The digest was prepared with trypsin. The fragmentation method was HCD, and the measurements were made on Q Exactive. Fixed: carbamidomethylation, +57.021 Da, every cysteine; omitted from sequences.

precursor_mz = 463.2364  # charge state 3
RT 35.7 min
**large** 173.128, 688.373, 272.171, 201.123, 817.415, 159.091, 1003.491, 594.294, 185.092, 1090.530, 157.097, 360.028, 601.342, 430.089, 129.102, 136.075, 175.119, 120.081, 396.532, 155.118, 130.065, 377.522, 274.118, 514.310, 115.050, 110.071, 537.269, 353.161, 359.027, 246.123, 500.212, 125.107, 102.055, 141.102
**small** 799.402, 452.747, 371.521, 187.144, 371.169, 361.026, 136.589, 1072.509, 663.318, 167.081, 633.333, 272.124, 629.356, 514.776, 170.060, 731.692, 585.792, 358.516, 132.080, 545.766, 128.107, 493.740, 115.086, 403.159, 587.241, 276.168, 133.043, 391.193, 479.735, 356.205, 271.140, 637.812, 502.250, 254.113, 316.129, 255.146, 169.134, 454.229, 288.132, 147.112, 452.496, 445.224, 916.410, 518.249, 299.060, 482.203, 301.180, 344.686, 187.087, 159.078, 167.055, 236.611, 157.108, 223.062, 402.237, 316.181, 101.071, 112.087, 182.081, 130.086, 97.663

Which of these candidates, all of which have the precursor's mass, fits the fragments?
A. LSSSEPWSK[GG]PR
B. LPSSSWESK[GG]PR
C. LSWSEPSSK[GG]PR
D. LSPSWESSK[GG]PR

D, LSPSWESSK[GG]PR. Totals of matched b and y ions: 9 for A, 11 for B, 11 for C and 15 for D.

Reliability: 0.99
Peak labels: E immonium (102.055), R-NH3 immonium (112.087), y2^2 (136.589), SP-CO internal (157.097), y1-H2O (157.108), W immonium (159.091), SP-H2O internal (167.081), a2 (173.128), y1 (175.119), SP internal (185.092), b2 (201.123), SW-CO internal (246.123), SPS-H2O internal (254.113), y2-NH3 (255.146), SPS internal (272.124), y2 (272.171), SW internal (274.118), WE-CO internal (288.132), WE internal (316.129), y5^2 (344.686), PSW-H2O internal (353.161), PSW internal (371.169), y9^3 (396.532), SWE internal (403.159), y7-NH3^2 (493.740), PSWE internal (500.212), y7^2 (502.250), y3 (514.310), y8^2 (545.766), y9^2 (594.294), y4 (601.342), y10^2 (637.812), y5 (688.373), y6-H2O (799.402), y6 (817.415), y7 (1003.491), y8-H2O (1072.509), y8 (1090.530)